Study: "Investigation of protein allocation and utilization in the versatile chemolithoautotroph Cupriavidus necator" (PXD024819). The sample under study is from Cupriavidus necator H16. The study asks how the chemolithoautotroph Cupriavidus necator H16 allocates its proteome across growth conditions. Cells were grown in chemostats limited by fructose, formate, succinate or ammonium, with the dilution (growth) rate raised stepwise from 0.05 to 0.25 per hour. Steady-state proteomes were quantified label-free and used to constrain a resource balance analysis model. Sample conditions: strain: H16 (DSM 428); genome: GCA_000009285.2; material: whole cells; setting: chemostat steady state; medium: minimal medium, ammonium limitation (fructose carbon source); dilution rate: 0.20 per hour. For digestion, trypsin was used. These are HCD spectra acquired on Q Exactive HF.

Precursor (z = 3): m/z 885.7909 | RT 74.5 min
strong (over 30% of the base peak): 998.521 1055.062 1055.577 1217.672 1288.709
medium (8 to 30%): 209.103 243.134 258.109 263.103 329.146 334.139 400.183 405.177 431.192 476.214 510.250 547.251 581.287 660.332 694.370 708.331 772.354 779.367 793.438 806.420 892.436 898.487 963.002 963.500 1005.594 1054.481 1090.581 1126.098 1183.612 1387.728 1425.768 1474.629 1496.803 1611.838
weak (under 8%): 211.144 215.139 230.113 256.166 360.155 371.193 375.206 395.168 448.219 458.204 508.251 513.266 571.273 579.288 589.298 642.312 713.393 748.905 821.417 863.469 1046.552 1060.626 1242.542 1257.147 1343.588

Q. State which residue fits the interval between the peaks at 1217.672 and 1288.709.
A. The gap equals 71.037 and corresponds to alanine (A), which has a residue mass of 71.037.

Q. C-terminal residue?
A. R = arginine.

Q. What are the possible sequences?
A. AAFDAALAEAIDAHAPDLVVLAGFMR - 0.99

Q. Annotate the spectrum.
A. 209.103 (int AH) | 256.166 (int AAL) | 258.109 (int DAA) | 263.103 (int FD) | 334.139 (int AFD) | 371.193 (int DAAL) | 395.168 (int DAHA) | 405.177 (b4) | 448.219 (a5) | 458.204 (b5-18) | 476.214 (b5) | 510.250 (y4) | 547.251 (b6) | 581.287 (y5) | 660.332 (b7) | 694.370 (y6) | 713.393 (y13^2) | 748.905 (y14^2) | 793.438 (y7) | 806.420 (y15^2) | 898.487 (y17^2) | 963.002 (y18^2) | 963.500 (y18^2 isotope) | 998.521 (y19^2) | 1005.594 (y9) | 1046.552 (y20-17^2) | 1055.062 (y20^2) | 1090.581 (y21^2) | 1126.098 (y22^2) | 1183.612 (y23^2) | 1217.672 (y11) | 1257.147 (y24^2) | 1288.709 (y12) | 1425.768 (y13) | 1496.803 (y14) | 1611.838 (y15)